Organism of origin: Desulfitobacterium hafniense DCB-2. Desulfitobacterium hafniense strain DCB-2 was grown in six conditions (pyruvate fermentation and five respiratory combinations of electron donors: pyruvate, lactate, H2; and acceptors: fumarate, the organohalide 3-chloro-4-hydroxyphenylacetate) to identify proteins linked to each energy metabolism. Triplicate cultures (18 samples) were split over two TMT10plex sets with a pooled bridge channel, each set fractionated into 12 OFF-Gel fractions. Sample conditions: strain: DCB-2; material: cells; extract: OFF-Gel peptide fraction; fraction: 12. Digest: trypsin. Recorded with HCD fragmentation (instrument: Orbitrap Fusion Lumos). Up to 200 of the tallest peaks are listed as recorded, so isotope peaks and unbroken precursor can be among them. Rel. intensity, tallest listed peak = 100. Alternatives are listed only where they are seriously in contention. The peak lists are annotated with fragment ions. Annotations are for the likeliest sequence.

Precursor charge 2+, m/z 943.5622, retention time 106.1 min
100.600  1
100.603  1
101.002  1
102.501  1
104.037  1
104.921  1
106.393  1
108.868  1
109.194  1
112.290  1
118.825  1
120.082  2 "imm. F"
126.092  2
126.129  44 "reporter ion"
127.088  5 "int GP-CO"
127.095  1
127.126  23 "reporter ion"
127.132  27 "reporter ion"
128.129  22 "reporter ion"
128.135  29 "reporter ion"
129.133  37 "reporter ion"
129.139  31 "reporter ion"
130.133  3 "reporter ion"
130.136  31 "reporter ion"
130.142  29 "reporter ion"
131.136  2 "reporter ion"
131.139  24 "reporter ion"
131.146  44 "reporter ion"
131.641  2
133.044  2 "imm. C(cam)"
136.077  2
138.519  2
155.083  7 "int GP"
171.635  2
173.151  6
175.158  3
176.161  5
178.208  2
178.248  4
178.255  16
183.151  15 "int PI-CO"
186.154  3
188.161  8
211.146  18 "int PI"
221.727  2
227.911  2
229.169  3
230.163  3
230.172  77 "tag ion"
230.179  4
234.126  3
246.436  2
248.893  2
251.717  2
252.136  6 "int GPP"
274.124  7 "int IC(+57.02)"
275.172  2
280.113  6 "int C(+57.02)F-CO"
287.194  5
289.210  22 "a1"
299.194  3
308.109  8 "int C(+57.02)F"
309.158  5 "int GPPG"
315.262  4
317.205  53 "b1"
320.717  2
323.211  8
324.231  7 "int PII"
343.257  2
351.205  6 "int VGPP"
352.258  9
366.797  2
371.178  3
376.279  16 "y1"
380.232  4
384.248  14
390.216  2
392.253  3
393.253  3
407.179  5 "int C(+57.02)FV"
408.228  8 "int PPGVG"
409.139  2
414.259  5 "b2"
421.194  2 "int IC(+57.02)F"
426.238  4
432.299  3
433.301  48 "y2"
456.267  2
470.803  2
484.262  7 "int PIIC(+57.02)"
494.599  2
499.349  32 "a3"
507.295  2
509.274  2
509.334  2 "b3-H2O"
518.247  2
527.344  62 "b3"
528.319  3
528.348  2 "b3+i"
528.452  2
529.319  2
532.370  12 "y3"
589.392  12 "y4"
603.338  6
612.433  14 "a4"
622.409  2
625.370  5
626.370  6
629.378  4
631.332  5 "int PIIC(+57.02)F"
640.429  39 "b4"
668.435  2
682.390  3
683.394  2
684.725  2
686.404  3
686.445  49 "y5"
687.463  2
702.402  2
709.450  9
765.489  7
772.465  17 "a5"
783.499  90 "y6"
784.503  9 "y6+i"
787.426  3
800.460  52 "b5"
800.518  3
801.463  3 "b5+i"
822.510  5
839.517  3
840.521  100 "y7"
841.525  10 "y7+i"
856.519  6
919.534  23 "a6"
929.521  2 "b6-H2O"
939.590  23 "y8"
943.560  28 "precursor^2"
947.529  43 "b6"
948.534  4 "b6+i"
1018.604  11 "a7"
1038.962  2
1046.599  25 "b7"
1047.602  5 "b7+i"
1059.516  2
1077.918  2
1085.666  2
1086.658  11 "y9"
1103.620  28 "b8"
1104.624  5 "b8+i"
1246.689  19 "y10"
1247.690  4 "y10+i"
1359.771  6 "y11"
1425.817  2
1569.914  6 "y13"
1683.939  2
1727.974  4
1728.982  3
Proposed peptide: (+229.16)-SPIIC(+57.02)FVGPPGVGK(+229.16) (99%)
Formula: C82[13C]8H146N18[15N]2O21S; Calculated mass: 1885.0901 Da; Precursor mass error: +10.5 ppm; Bond coverage: 13 of 13; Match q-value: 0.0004; Protein: Lon protease (lon, B8FVH1)